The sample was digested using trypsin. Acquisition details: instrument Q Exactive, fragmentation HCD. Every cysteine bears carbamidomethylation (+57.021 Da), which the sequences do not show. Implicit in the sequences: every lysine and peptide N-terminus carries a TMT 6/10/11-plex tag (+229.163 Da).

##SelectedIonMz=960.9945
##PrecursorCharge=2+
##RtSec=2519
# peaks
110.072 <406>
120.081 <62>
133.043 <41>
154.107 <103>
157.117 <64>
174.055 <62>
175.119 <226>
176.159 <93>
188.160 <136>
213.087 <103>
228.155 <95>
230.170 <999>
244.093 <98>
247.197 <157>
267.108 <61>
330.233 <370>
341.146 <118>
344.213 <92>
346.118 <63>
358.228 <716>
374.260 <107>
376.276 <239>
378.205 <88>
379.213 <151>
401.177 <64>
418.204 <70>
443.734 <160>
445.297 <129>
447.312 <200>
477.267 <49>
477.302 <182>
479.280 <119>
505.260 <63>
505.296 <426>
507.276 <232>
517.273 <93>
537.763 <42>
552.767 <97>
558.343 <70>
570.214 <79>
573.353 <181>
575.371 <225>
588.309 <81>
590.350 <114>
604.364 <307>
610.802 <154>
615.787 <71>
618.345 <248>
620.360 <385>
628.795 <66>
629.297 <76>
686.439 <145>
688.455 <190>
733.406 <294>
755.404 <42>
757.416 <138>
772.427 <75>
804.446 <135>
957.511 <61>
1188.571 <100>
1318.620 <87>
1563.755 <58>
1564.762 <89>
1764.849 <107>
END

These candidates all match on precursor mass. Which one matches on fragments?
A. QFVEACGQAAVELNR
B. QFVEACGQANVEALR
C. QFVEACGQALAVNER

(C)

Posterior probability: 99%
Matched peaks: y(1)+ 175.119; y(3)+ 418.204; y(4)+ 517.273; y(5)+ 588.309; y(7)+ 772.427; y(9)+ 957.511; y(11)+ 1188.571; y(14)+ 1563.755; b(1)+ 358.228; b(2)+ 505.296; b(3)+ 604.364; b(4)+ 733.406; b(5)+ 804.446; y(3)-NH3+ 401.177; y(7)-NH3+ 755.404; y(7)-NH3++ 378.205; a(1)+ 330.233; a(2)+ 477.302; internal CGQ 346.118; F immonium 120.081; C(cam) immonium 133.043; cleaved tag 230.170; y(14)+ isotope 1564.762